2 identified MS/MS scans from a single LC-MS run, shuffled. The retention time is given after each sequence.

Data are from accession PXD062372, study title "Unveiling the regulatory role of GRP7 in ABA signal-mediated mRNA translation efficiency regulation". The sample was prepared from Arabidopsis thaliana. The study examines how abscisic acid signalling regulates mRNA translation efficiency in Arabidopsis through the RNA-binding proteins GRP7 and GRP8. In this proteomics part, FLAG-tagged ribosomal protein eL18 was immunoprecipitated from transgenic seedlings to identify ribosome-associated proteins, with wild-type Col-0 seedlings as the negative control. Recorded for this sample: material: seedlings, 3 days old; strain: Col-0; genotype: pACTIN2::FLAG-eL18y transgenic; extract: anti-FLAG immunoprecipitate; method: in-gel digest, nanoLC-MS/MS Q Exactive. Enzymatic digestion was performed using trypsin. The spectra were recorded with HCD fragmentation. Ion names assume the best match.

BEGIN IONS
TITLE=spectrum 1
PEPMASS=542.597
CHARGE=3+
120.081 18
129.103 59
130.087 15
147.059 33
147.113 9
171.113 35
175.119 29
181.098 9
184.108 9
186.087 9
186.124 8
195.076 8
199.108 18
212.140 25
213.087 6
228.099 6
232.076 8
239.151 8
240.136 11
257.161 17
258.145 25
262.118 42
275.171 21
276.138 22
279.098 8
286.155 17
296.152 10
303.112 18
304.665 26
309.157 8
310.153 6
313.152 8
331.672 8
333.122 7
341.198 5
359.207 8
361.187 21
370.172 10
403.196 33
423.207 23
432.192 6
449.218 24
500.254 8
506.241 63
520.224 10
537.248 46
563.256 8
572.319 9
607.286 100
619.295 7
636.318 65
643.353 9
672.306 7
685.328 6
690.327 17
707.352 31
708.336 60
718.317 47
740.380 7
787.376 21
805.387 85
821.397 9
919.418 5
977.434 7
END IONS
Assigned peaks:
ion	m/z
y1	147.113
y2	275.171
y3	449.218
y4	506.241
y5	607.286
y6	708.336
y7	805.387
y7^2+	403.196
y8	919.418
b2	276.138
b3	423.207
b4	537.248
b5	636.318
b6	707.352
b7	821.397
y1-18	129.103
y1-17	130.087
y2-18	257.161
y2-17	258.145
y3-17	432.192
y7-18	787.376
b2-64	212.140
b3-64	359.207
b4-17	520.224
b5-64	572.319
b5-17	619.295
b5-17^2+	310.153
b6-64	643.353
b6-17	690.327
int. VA	171.113
int. PT-18	181.098
int. AN	186.087
int. PT	199.108
int. GC(+71.04)	232.076
int. FN	262.118
int. C(+71.04)Q	303.112
int. NPT	313.152
int. TGC(+71.04)	333.122
int. FNV	361.187
immonium F	120.081
Peptide: M(+15.99)KFNVANPTTGC(+71.04)QK
Chance of being right: 0.90
Also possible: none close
Eluted at 16.4 min

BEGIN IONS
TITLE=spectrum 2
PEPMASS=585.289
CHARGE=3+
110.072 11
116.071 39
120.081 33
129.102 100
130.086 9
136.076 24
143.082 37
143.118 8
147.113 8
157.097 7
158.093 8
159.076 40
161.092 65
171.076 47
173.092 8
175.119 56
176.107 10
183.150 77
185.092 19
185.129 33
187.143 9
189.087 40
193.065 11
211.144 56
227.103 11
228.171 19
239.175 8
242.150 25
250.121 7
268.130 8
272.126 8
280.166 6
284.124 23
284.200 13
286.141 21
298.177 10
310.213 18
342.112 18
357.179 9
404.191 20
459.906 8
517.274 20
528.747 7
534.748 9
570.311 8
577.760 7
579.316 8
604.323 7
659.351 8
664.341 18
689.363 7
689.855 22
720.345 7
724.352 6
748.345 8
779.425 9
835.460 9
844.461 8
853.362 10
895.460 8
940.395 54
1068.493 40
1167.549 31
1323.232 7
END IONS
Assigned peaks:
ion	m/z
y1	193.065
y6	853.362
y7	940.395
y8	1068.493
y8^2+	534.748
y9	1167.549
b2	189.087
y12-17^2+	724.352
b2-18	171.076
b3-18	272.126
a2	161.092
int. TSP-18	268.130
int. SPI-18	280.166
int. TSP	286.141
int. SPI	298.177
int. PIV	310.213
immonium F	120.081
Peptide: TSTSPIVKSFNRNEC(+71.04)
Chance of being right: 0.85
Also possible: none close
Eluted at 21.2 min